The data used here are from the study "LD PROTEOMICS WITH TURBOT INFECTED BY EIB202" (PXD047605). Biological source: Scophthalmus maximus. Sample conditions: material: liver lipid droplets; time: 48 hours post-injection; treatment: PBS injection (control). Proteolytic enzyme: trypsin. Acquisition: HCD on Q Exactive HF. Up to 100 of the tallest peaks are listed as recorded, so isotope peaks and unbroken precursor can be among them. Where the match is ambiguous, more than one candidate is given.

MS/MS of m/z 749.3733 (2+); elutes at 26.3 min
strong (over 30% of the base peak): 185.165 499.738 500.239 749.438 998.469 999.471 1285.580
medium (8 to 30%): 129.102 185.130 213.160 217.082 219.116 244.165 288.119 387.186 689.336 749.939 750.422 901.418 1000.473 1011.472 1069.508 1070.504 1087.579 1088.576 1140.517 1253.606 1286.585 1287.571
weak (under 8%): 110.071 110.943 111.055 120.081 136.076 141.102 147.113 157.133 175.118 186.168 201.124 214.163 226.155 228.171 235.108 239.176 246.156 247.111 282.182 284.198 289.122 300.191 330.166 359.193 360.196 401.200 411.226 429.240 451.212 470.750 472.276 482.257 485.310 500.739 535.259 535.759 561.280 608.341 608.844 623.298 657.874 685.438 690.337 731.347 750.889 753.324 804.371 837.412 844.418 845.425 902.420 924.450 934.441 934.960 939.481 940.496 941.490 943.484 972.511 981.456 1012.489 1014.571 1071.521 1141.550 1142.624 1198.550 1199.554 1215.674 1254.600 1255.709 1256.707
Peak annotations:
| m/z | ion |
|---|---|
| 175.118 | y1 |
| 246.156 | y2 |
| 561.280 | y4 |
| 689.336 | y5 |
| 804.371 | y6 |
| 901.418 | y7 |
| 451.212 | y7^2+ |
| 998.469 | y8 |
| 499.738 | y8^2+ |
| 1069.508 | y9 |
| 535.259 | y9^2+ |
| 1198.550 | y10 |
| 1285.580 | y11 |
| 213.160 | b2 |
| 300.191 | b3 |
| 429.240 | b4 |
| 981.456 | y8-NH3 |
| 282.182 | b3-H2O |
| 411.226 | b4-H2O |
| 482.257 | b5-H2O |
| 185.165 | a2 |
| 201.124 | internal-IS |
| 217.082 | internal-SE |
| 288.119 | internal-SEA |
| 330.166 | internal-ISE |
| 753.324 | internal-PPDQWE |
| 186.168 | a2 isotope |
| 214.163 | b2 isotope |
| 289.122 | internal-SEA isotope |
| 500.239 | y8^2+ isotope |
| 500.739 | y8^2+ 2nd isotope |
| 535.759 | y9^2+ isotope |
| 690.337 | y5 isotope |
| 902.420 | y7 isotope |
| 999.471 | y8 isotope |
| 1000.473 | y8 2nd isotope |
| 1070.504 | y9 isotope |
| 1199.554 | y10 isotope |
| 1286.585 | y11 isotope |
Peptide call: VISEAPPDQWEAR
Estimated confidence: 99%
Runners-up: none in contention
Calculated mass: 1496.7260 Da | Mass error: +4.1 ppm | Measured neutral mass: 1496.732 Da